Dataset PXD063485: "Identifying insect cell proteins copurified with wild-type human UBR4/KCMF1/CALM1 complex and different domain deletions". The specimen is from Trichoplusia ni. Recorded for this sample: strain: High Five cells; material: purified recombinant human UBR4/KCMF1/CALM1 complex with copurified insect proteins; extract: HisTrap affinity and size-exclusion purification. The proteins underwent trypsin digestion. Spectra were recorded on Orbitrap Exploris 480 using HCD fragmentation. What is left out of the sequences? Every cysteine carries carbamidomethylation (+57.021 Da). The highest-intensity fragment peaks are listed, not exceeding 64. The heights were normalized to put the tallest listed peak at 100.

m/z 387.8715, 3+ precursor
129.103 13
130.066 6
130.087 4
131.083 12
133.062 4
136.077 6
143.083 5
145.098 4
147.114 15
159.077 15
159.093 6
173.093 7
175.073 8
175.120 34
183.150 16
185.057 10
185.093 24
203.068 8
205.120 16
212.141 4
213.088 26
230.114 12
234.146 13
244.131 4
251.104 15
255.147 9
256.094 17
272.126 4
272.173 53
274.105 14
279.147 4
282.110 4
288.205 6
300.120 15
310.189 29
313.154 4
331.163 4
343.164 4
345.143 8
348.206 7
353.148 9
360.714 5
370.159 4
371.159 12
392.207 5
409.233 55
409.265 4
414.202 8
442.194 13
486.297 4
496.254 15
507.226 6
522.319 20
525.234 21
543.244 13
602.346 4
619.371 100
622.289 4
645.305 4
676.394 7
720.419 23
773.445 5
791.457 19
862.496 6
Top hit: PDSAATPIHPR (99%)
PTMs: none
Chemical formula: C50H80N16O16
Theoretical neutral mass: 1160.5938 Da
Matched intensity: 81%
Backbone bonds with an ion: 9 of 10
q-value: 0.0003
Protein's organism: Trichoplusia ni
Precursor neutral mass: 1160.593 Da
Explained peaks: 131.083 = internal SA-CO, 143.083 = internal AA, 145.098 = internal AT-CO, 159.077 = internal SA, 173.093 = internal AT, 175.073 = internal DS-CO, 175.120 = y1, 185.057 = internal DS-H2O, 185.093 = a2, 203.068 = internal DS, 205.120 = y3^2+, 213.088 = b2, 230.114 = internal SAA, 244.131 = internal AAT, 255.147 = y2-NH3, 256.094 = internal DSA-H2O, 272.126 = a3, 272.173 = y2, 274.105 = internal DSA, 282.110 = b3-H2O, 300.120 = b3, 310.189 = y5^2+, 331.163 = internal SAAT, 343.164 = a4, 345.143 = internal DSAA, 348.206 = internal PIH, 353.148 = b4-H2O, 360.714 = y6^2+, 371.159 = b4, 392.207 = y3-NH3, 409.233 = y3, 414.202 = a5, 442.194 = b5, 522.319 = y4, 525.234 = b6-H2O, 543.244 = b6, 602.346 = y5-NH3, 619.371 = y5, 622.289 = b7-H2O, 720.419 = y6, 773.445 = y7-H2O, 791.457 = y7, 862.496 = y8